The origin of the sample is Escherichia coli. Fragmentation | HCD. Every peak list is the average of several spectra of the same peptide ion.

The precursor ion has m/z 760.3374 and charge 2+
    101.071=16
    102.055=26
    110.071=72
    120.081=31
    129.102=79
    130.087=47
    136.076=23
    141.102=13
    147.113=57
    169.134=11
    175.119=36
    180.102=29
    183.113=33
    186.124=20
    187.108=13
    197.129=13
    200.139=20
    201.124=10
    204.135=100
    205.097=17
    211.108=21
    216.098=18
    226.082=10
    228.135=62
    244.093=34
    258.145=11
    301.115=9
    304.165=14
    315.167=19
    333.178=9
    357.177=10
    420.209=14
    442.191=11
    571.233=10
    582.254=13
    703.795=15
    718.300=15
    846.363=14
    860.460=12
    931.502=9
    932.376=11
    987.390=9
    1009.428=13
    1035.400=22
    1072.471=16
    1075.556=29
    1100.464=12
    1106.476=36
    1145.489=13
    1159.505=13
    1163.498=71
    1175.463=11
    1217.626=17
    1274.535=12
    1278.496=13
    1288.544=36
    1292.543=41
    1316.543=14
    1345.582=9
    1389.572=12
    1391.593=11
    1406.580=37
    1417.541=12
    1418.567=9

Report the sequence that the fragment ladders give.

The precursor ion (m/z 760.3374, charge 2+) has a neutral mass of 1518.660 Da.

y-ion series, C-terminus onward, starting at 19.018 (water plus a proton):
y1 147.113: +128.095 = K
y2 204.135: +57.022 = G
y3 333.178: +129.043 = E
y4 420.209: +87.031 = S
y5 571.233: +151.024 = E(+21.98)
y6 718.300: +147.067 = F
y7 846.363: +128.063 = Q
y8 1009.428: +163.065 = Y
y9 1106.476: +97.048 = P
y10 1163.498: +57.022 = G
y11 1292.543: +129.045 = E
y12 1406.580: +114.037 = N
From the last y ion to the intact peptide (MH+): 113.09 = L/I

For the b series, read from the N-terminus and start from a proton (1.007):
b2 228.135: +227.128 = possibly A + R, or L/I + N, or Q + V
b3 357.177: +129.042 = E
b? 1100.464: +743.287 = residues left unassigned
b? 1316.543: +216.079 = possibly C + L/I, or D + T, or E + S
Spacing between the final b ion and MH+ minus water: 185.11 = possibly G + K

So the match is INEGPYQFE[Cation:Na]SEGK, and its mass works out to 1518.660 Da. The ladders do not distinguish L from I.

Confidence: 99%
Annotated peaks:
101.071  Imm-Q
102.055  Imm-E
120.081  Imm-F
129.102  y1-H2O
130.087  y1-NH3
136.076  Imm-Y
147.113  y1
186.124  y2-H2O
187.108  y2-NH3
200.139  a2
204.135  y2
211.108  b2-NH3
216.098  NE-CO internal
226.082  NE-H2O internal
228.135  b2
244.093  NE internal
301.115  NEG internal
315.167  y3-H2O
333.178  y3
357.177  b3
420.209  y4
571.233  y5
582.254  y10²⁺
703.795  y12²⁺
718.300  y6
846.363  y7
1009.428  y8
1072.471  a9
1100.464  b9
1106.476  y9
1145.489  y10-H2O
1163.498  y10
1274.535  y11-H2O
1288.544  a11
1292.543  y11
1316.543  b11
1406.580  y12